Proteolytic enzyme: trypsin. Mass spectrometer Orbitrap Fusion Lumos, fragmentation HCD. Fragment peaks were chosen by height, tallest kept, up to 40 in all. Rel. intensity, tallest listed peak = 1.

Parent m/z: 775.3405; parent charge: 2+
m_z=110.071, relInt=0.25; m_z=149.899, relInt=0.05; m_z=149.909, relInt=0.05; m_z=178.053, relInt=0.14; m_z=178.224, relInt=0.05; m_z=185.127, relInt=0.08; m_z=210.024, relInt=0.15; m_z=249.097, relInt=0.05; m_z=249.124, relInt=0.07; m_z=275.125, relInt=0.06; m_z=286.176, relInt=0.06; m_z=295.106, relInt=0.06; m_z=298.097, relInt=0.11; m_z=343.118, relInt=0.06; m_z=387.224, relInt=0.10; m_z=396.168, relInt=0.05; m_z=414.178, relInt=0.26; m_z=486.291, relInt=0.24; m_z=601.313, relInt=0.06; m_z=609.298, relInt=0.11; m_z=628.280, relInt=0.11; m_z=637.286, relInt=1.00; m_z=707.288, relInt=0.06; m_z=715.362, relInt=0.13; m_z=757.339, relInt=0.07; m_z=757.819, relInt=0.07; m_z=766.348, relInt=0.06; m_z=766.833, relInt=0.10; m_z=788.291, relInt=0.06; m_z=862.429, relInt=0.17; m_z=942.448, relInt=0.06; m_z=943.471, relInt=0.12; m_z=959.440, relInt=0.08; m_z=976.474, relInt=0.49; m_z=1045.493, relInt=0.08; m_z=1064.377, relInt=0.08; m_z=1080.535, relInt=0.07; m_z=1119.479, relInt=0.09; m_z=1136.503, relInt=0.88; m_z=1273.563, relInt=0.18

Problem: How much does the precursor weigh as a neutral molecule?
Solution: The value is 1548.666 Da, the product of (m/z − 1.00728) and 2.

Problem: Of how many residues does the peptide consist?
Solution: 12 amino acid residues.

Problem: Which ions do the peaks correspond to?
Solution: 185.127 = y1, 286.176 = y2, 387.224 = y3, 486.291 = y4, 601.313 = y5, 715.362 = y6, 862.429 = y7, 976.474 = y8, 1136.503 = y9, 1273.563 = y10, 637.286 = y10++, 414.178 = b3, 959.440 = y8-NH3, 1119.479 = y9-NH3, 628.280 = y10-H2O++, 396.168 = b3-H2O, 249.124 = a2, 766.833 = precursor-NH3++, 298.097 = internal HC(cam), 110.071 = imm H

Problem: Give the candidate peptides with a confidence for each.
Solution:
1. FEHC(cam)NFNDVTTR(+10): 0.99

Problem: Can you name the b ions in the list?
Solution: b3.

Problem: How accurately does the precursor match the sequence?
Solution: +0.6 ppm, based on a calculated m/z of 775.3400.

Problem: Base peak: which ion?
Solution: What appears at m/z 637.286 is y10++, namely the last 10 residues (HCNFNDVTTR), charge 2+.

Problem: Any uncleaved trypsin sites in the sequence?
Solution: The peptide contains none.